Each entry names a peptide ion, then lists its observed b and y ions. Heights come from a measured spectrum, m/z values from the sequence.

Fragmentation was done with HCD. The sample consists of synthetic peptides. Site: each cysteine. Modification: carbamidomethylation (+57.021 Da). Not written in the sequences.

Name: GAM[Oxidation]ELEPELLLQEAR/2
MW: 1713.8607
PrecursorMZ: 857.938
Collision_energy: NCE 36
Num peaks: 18
129.066 1 b(2)
175.119 9 y(1)
246.156 6 y(2)
276.101 12 b(3)
375.199 3 y(3)
405.144 12 b(4)
503.257 6 y(4)
518.228 4 b(5)
599.327 1 y(10)(2+)
616.341 9 y(5)
647.271 1 b(6)
729.425 8 y(6)
842.509 10 y(7)
971.552 3 y(8)
1068.605 100 y(9)
1197.647 24 y(10)
1310.731 8 y(11)
1439.774 3 y(12)

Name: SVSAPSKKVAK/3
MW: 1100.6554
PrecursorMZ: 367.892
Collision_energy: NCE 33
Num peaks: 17
147.113 7 y(1)
159.113 100 y(3)(2+)
187.108 9 b(2)
218.150 5 y(2)
274.140 1 b(3)
317.218 5 y(3)
330.724 1 y(6)(2+)
379.250 53 y(7)(2+)
414.769 6 y(8)(2+)
445.313 7 y(4)
458.285 4 y(9)(2+)
507.819 1 y(10)(2+)
573.408 6 y(5)
660.440 19 y(6)
757.493 21 y(7)
828.530 1 y(8)
915.562 1 y(9)

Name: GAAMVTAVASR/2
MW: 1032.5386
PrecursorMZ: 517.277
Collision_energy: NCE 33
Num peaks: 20
129.066 11 b(2)
175.119 6 y(1)
200.103 47 b(3)
252.150 1 y(5)(2+)
262.151 4 y(2)
302.674 1 y(6)(2+)
331.143 16 b(4)
333.188 11 y(3)
352.208 1 y(7)(2+)
417.729 1 y(8)(2+)
430.212 4 b(5)
432.257 15 y(4)
453.247 1 y(9)(2+)
503.294 25 y(5)
531.260 1 b(6)
602.297 1 b(7)
604.341 100 y(6)
703.410 60 y(7)
834.450 17 y(8)
905.487 6 y(9)

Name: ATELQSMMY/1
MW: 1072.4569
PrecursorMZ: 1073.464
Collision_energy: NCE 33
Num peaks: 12
173.092 29 b(2)
182.081 3 y(1)
302.135 100 b(3)
313.122 22 y(2)
415.219 62 b(4)
444.162 3 y(3)
531.194 3 y(4)
543.277 19 b(5)
630.309 26 b(6)
659.253 6 y(5)
761.350 10 b(7)
892.390 3 b(8)

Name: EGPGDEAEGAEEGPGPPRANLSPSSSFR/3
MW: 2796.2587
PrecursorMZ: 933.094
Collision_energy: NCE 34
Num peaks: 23
175.119 16 y(1)
341.146 5 b(4)
456.173 4 b(5)
585.215 5 b(6)
656.252 4 b(7)
659.847 4 y(12)(2+)
680.336 8 y(6)
708.373 13 y(13)(2+)
736.884 5 y(14)(2+)
767.368 7 y(7)
785.410 17 y(15)(2+)
813.921 65 y(16)(2+)
878.442 33 y(17)(2+)
880.452 4 y(8)
942.964 23 y(18)(2+)
978.482 20 y(19)(2+)
1006.993 100 y(20)(2+)
1065.532 4 y(10)
1071.514 52 y(21)(2+)
1107.033 58 y(22)(2+)
1171.554 25 y(23)(2+)
1229.068 13 y(24)(2+)
1257.578 21 y(25)(2+)

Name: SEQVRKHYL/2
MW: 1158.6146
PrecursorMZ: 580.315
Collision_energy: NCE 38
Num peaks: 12
217.082 39 b(2)
295.165 43 y(2)
345.140 25 b(3)
432.224 23 y(3)
433.236 27 b(7)(2+)
514.767 20 b(8)(2+)
600.310 21 b(5)
716.420 22 y(5)
728.405 100 b(6)
815.489 31 y(6)
865.464 61 b(7)
943.547 42 y(7)

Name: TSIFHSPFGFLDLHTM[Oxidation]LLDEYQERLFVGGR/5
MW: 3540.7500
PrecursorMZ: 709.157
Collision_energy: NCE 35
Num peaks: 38
175.119 31 y(1)
189.087 73 b(2)
232.140 4 y(2)
289.162 17 y(3)
293.653 8 b(5)(2+)
337.169 7 b(6)(2+)
385.695 4 b(7)(2+)
388.230 10 y(4)
402.746 17 y(7)(2+)
531.296 14 y(9)(2+)
535.299 11 y(5)
586.298 13 b(5)
612.828 47 y(10)(2+)
648.383 13 y(6)
673.330 23 b(6)
675.330 9 b(12)(2+)
677.349 100 y(11)(2+)
694.014 32 y(17)(3+)
731.709 32 y(18)(3+)
734.863 52 y(12)(2+)
770.051 19 y(19)(3+)
770.383 38 b(7)
791.405 34 y(13)(2+)
807.746 17 y(20)(3+)
847.947 39 y(14)(2+)
856.769 8 y(21)(3+)
875.776 23 y(22)(3+)
921.464 30 y(15)(2+)
924.443 6 b(16)(2+)
924.799 8 y(23)(3+)
957.150 21 y(24)(3+)
971.988 44 y(16)(2+)
974.473 18 b(9)
986.160 8 y(25)(3+)
1040.518 18 y(17)(2+)
1097.060 8 y(18)(2+)
1121.542 7 b(10)
1154.573 12 y(19)(2+)

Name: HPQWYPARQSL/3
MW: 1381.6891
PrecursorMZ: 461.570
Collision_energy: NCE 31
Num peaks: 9
110.071 10 imm H
132.102 12 y(1)
235.119 24 b(2)
336.195 9 y(6)(2+)
363.178 9 b(3)
549.257 18 b(4)
574.331 15 y(5)
671.383 100 y(6)
712.320 5 b(5)

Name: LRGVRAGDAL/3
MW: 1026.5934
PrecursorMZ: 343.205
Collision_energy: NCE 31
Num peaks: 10
132.102 9 y(1)
203.139 1 y(2)
270.192 1 b(2)
291.695 3 b(5)(2+)
327.214 1 b(3)
355.725 2 b(7)(2+)
413.238 100 b(8)(2+)
426.282 1 b(4)
448.757 2 b(9)(2+)
825.469 1 b(8)

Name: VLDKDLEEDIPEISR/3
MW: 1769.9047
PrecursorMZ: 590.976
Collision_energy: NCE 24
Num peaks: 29
175.119 1 y(1)
213.160 7 b(2)
262.151 1 y(2)
301.169 66 y(5)(2+)
328.187 1 b(3)
357.711 2 y(6)(2+)
375.235 4 y(3)
407.221 1 b(7)(2+)
456.282 1 b(4)
471.743 2 b(8)(2+)
479.746 1 y(8)(2+)
504.278 5 y(4)
529.256 27 b(9)(2+)
571.309 1 b(5)
585.798 3 b(10)(2+)
601.330 100 y(5)
634.324 1 b(11)(2+)
684.393 2 b(6)
698.846 1 b(12)(2+)
714.414 2 y(6)
722.370 1 y(12)(2+)
779.883 9 y(13)(2+)
813.435 4 b(7)
829.441 3 y(7)
836.425 3 y(14)(2+)
942.478 2 b(8)
1057.505 38 b(9)
1087.527 1 y(9)
1170.589 11 b(10)

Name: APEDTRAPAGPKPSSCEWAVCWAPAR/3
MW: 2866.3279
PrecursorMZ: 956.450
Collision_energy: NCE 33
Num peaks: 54
169.097 29 b(2)
172.108 2 y(3)(2+)
175.119 28 y(1)
246.156 3 y(2)
298.140 9 b(3)
335.661 3 b(6)(2+)
343.209 72 y(3)
371.180 5 b(7)(2+)
380.682 3 y(6)(2+)
413.167 14 b(4)
414.246 50 y(4)
419.706 3 b(8)(2+)
483.736 11 b(10)(2+)
514.214 3 b(5)
532.262 6 b(11)(2+)
596.309 29 b(12)(2+)
600.325 44 y(5)
644.836 22 b(13)(2+)
670.315 44 b(6)
688.352 10 b(14)(2+)
731.868 4 b(15)(2+)
741.353 37 b(7)
760.356 96 y(6)
811.883 7 b(16)(2+)
838.405 18 b(8)
838.869 28 y(14)(2+)
859.424 80 y(7)
876.404 16 b(17)(2+)
902.917 3 y(15)(2+)
909.442 44 b(9)
930.461 100 y(8)
951.443 17 y(16)(2+)
966.464 91 b(10)
969.444 12 b(18)(2+)
979.954 5 y(17)(2+)
1004.963 17 b(19)(2+)
1054.497 8 b(20)(2+)
1063.517 7 b(11)
1063.999 10 y(19)(2+)
1099.517 9 y(20)(2+)
1116.541 67 y(9)
1134.512 4 b(21)(2+)
1191.612 79 b(12)
1227.552 5 b(22)(2+)
1228.092 12 y(22)(2+)
1245.583 31 y(10)
1263.070 4 b(23)(2+)
1285.605 3 y(23)(2+)
1350.126 7 y(24)(2+)
1398.653 3 y(25)(2+)
1405.614 22 y(11)
1492.646 24 y(12)
1579.678 24 y(13)
1676.731 89 y(14)

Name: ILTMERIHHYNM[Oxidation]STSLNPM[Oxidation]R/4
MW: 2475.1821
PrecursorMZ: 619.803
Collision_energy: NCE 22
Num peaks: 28
210.107 18 y(3)(2+)
227.175 17 b(2)
267.129 14 y(4)(2+)
323.671 5 y(5)(2+)
367.187 8 y(6)(2+)
417.711 7 y(7)(2+)
419.207 100 y(3)
470.243 5 b(11)(3+)
519.255 15 b(12)(3+)
533.250 90 y(4)
548.266 15 b(13)(3+)
566.308 5 b(9)(2+)
581.948 10 b(14)(3+)
591.766 23 y(10)(2+)
646.334 28 y(5)
686.668 22 b(17)(3+)
704.861 5 b(11)(2+)
733.366 50 y(6)
750.679 44 y(18)(3+)
778.379 16 b(12)(2+)
788.373 13 y(19)(3+)
821.895 8 b(13)(2+)
834.414 11 y(7)
872.419 13 b(14)(2+)
915.935 44 b(15)(2+)
972.477 32 b(16)(2+)
994.550 4 b(8)
1029.498 12 b(17)(2+)

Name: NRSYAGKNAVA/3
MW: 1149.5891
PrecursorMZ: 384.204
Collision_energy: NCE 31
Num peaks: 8
271.151 24 b(2)
358.183 43 b(3)
446.225 55 b(8)(2+)
481.744 57 b(9)(2+)
521.247 65 b(4)
592.284 46 b(5)
649.305 100 b(6)
777.400 63 b(7)